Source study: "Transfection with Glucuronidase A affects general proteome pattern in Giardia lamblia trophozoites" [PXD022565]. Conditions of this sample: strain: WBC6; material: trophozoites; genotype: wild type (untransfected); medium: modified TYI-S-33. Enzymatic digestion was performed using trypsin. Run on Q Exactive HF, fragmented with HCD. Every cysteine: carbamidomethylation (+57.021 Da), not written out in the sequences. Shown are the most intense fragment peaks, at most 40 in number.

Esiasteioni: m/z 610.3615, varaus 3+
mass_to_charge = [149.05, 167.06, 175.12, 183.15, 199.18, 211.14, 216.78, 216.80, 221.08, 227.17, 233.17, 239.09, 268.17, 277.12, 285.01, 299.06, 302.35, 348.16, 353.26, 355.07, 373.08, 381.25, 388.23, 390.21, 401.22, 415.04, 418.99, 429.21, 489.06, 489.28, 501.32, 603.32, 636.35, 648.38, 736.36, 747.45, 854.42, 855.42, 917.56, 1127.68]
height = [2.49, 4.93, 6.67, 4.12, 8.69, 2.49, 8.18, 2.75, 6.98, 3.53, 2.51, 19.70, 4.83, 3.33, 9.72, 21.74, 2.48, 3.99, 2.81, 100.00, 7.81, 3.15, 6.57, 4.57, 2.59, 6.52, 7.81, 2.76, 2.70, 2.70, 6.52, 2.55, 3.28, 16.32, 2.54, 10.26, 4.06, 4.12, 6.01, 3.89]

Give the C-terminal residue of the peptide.
R (arginine).

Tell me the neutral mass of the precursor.
1828.063 Da, i.e. (m/z − 1.00728) × 3.

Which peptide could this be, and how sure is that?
{"EFAVVGVPLGIVFIAAAR": 0.99}

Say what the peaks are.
{"y1": 175.12, "int. PLG": 268.17, "b2": 277.12, "b3": 348.16, "int. PLGI": 381.25, "y4": 388.23, "b4-18": 429.21, "y5": 501.32, "b6": 603.32, "y6": 648.38, "y7": 747.45, "y9": 917.56, "y11": 1127.68}
Looks chimeric with: LISPAM[+15.9949]MLVSMFVSQR [z=3] - b2 227.17, y3 390.21, y4 489.28, y5 636.35, y7 854.42